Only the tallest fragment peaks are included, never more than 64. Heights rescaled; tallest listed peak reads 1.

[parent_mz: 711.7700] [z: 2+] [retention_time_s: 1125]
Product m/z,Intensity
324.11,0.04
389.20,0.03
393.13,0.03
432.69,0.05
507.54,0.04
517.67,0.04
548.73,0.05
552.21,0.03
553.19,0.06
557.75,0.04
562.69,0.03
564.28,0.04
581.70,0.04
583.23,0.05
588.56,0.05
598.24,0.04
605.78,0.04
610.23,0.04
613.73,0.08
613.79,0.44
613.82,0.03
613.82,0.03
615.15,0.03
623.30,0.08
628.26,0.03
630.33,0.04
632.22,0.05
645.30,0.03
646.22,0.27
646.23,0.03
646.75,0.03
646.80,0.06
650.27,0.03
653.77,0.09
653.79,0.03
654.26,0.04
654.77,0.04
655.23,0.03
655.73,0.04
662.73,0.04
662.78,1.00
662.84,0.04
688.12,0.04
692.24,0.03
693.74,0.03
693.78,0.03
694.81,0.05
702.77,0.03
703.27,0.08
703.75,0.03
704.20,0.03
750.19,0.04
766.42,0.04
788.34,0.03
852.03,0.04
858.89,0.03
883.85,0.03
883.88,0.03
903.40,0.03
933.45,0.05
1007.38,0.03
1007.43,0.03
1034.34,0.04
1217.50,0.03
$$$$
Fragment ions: y4 389.20 | b2 +RS(ph) 324.11 | b7 1034.34 | b7^2 517.67 | b8^2 +A 553.19 | b9^2 +G 581.70 | b10^2 +E 646.22 | b3-H3PO4 393.13 | b8-H3PO4 1007.38 | p-H3PO4^2 662.78 | p-H2O^2 702.77 | p-NH3^2 703.27
Likeliest peptide: RS(ph)S(ph)EEREAGEI
Estimated confidence: 99%
Not ruled out: none
Error: +2.1 ppm; Matched intensity: 41%; Backbone bonds with an ion: 5 of 10; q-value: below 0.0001; Source protein: Putative RNA-binding protein Luc7-like 2 (LUC7L2, Q9Y383); Protein positions: 382-392; Residues whose order the peaks leave open: R1-S2, S3-E7

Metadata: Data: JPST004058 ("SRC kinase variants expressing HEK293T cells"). Species: Homo sapiens. Protease used: trypsin.